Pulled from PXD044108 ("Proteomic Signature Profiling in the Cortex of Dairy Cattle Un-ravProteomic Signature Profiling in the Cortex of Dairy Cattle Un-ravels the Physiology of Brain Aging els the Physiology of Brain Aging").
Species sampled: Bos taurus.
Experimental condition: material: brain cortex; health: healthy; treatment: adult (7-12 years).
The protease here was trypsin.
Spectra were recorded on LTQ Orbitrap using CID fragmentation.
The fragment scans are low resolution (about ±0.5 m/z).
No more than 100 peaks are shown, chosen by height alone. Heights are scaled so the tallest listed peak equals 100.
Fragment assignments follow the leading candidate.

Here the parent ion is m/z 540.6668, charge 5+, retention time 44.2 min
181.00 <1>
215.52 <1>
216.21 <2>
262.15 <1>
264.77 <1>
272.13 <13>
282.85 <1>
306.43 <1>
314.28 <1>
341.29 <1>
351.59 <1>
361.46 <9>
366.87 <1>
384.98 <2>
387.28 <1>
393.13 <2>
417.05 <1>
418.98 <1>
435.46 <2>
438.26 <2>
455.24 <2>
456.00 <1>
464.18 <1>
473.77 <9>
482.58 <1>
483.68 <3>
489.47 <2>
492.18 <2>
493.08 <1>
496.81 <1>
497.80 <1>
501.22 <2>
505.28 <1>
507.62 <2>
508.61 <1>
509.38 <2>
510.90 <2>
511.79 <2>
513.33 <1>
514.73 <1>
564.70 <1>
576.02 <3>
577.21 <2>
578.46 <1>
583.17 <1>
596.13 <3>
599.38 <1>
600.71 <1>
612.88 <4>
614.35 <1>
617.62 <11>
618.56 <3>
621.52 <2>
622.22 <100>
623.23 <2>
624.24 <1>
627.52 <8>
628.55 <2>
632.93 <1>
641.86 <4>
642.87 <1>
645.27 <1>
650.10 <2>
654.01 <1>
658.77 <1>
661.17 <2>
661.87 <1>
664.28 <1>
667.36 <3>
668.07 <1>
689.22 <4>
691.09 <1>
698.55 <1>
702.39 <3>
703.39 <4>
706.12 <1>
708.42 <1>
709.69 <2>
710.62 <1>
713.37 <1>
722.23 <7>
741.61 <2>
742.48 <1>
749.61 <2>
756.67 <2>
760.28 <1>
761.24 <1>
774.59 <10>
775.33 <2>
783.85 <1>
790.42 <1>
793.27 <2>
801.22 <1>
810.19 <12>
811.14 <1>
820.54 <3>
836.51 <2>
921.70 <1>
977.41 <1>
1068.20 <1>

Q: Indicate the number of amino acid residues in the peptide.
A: Residues: 25.

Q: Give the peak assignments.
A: 810.19 (b16 2+), 774.59 (b15 2+), 361.46 (b7 2+), 627.52 (y5), 703.39 (b7-H2O), 641.86 (b12 2+), 661.17 (y12 2+), 216.21 (b2), 628.55 (y5 isotope)

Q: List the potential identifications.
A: SQPSHPSGHHETPPAAPDKNPQNIR
Probability: 0.99

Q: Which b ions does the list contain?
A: b2, b7, b12, b15 and b16.